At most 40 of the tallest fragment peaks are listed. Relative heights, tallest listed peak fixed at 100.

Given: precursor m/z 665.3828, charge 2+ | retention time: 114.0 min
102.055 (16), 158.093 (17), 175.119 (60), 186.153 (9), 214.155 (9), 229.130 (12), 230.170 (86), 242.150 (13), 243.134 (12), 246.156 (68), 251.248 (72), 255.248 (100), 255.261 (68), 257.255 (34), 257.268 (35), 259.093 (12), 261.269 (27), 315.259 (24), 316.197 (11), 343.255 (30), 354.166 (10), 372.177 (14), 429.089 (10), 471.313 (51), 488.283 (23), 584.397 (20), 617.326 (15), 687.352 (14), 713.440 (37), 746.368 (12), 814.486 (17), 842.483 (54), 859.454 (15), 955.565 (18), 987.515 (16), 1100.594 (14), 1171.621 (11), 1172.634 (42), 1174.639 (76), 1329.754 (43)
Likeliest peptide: (tmt)-LQIEELEAR (99%)
Modified residues: a TMT 6/10/11-plex tag on the N-terminus
Error: +0.6 ppm
Share of listed intensity explained: 54%
Cleavages seen: 8 of 8
Source protein: NADH dehydrogenase [ubiquinone] 1 alpha subcomplex subunit 13 (A0A3Q2DTT1)
Residues: 60-68
Peaks accounted for:
102.055 16 E immonium
158.093 17 y1-NH3
175.119 60 y1
186.153 9 unknown
214.155 9 unknown
229.130 12 y2-NH3
230.170 86 tag ion
242.150 13 unknown
243.134 12 unknown
246.156 68 y2
251.248 72 unknown
255.248 100 unknown
255.261 68 unknown
257.255 34 unknown
257.268 35 unknown
259.093 12 unknown
261.269 27 unknown
315.259 24 a1
316.197 11 unknown
343.255 30 b1
354.166 10 int IEE-H2O
372.177 14 int IEE
429.089 10 unknown
471.313 51 b2
488.283 23 y4
584.397 20 b3
617.326 15 y5
687.352 14 unknown
713.440 37 b4
746.368 12 y6
814.486 17 a5
842.483 54 b5
859.454 15 y7
955.565 18 b6
987.515 16 y8
1100.594 14 unknown
1171.621 11 unknown
1172.634 42 unknown
1174.639 76 unknown
1329.754 43 parent

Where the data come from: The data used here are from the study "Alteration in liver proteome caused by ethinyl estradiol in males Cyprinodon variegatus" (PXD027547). Source organism: Cyprinodon variegatus. The study asks how the synthetic estrogen ethinyl estradiol changes the liver proteome of adult male sheepshead minnow. Fish were exposed to 100 ng/L ethinyl estradiol or a DMSO solvent control for 7 days. Five pools per treatment, each of three fish, were labelled in one TMT10-plex set and split into 8 fractions. Sample conditions: run type: fraction series; material: liver; sex: male; TMT mix: 5 ethinyl estradiol 100 ng/L pools and 5 solvent control (DMSO) pools; time: 7 days exposure. Protein digestion was performed with trypsin. Data were collected on LTQ Orbitrap Elite.